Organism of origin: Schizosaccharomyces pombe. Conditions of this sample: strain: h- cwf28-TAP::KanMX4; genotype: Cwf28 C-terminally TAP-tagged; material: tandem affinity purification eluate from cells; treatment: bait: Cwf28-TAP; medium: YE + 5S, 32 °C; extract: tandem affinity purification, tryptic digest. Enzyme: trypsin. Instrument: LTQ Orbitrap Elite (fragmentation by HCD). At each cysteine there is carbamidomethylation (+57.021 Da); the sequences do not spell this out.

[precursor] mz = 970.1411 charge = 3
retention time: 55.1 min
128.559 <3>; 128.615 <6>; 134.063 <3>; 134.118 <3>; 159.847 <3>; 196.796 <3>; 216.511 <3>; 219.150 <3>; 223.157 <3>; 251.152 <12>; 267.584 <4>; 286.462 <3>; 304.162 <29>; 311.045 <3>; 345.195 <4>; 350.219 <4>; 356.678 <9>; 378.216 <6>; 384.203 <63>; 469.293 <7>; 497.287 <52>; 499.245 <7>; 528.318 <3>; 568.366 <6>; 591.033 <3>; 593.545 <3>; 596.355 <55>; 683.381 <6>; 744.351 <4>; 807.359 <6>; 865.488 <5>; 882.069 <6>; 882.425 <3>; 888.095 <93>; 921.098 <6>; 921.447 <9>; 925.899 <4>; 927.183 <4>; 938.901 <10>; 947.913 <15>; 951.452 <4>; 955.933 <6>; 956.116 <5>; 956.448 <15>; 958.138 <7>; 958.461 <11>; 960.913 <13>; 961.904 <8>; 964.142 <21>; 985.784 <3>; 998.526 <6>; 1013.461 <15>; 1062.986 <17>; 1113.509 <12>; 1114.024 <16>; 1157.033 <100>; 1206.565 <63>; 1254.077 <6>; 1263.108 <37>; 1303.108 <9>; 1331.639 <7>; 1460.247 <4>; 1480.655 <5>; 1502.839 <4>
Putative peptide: FVHLVSTVDDLQVVEDDAVDRHDER
Certainty: strong, 90%
Next best: none
Modifications: none
Calculated mass: 2907.3999 Da
Mass error: +0.5 ppm
Backbone bonds with an ion: 11 of 24
Protein: Elongator complex protein 1 (elp1, O59704)
Residues: 613-637
Species: Schizosaccharomyces pombe
Measured neutral mass: 2907.401 Da
Residues the ladder does not order: F1-V2, D10-D17, A18-D20, R21-D23, E24-R25
Fragment ions:
128.559 <3> n/a; 128.615 <6> n/a; 134.063 <3> n/a; 134.118 <3> n/a; 159.847 <3> n/a; 196.796 <3> n/a; 216.511 <3> n/a; 219.150 <3> a2; 223.157 <3> internal-HL-CO; 251.152 <12> internal-HL; 267.584 <4> n/a; 286.462 <3> n/a; 304.162 <29> y2; 311.045 <3> n/a; 345.195 <4> n/a; 350.219 <4> internal-VHL; 356.678 <9> y5^2+; 378.216 <6> n/a; 384.203 <63> b3; 469.293 <7> a4; 497.287 <52> b4; 499.245 <7> y8^2+; 528.318 <3> n/a; 568.366 <6> n/a; 591.033 <3> n/a; 593.545 <3> n/a; 596.355 <55> b5; 683.381 <6> b6; 744.351 <4> n/a; 807.359 <6> n/a; 865.488 <5> b8-H2O; 882.069 <6> n/a; 882.425 <3> n/a; 888.095 <93> y23^3+; 921.098 <6> n/a; 921.447 <9> n/a; 925.899 <4> n/a; 927.183 <4> n/a; 938.901 <10> n/a; 947.913 <15> n/a; 951.452 <4> n/a; 955.933 <6> y16^2+; 956.116 <5> n/a; 956.448 <15> n/a; 958.138 <7> n/a; 958.461 <11> n/a; 960.913 <13> n/a; 961.904 <8> n/a; 964.142 <21> precursor-H2O^3+; 985.784 <3> n/a; 998.526 <6> b9; 1013.461 <15> y17^2+; 1062.986 <17> y18^2+; 1113.509 <12> y19^2+; 1114.024 <16> n/a; 1157.033 <100> y20^2+; 1206.565 <63> y21^2+; 1254.077 <6> n/a; 1263.108 <37> y22^2+; 1303.108 <9> b23^2+; 1331.639 <7> y23^2+; 1460.247 <4> n/a; 1480.655 <5> n/a; 1502.839 <4> n/a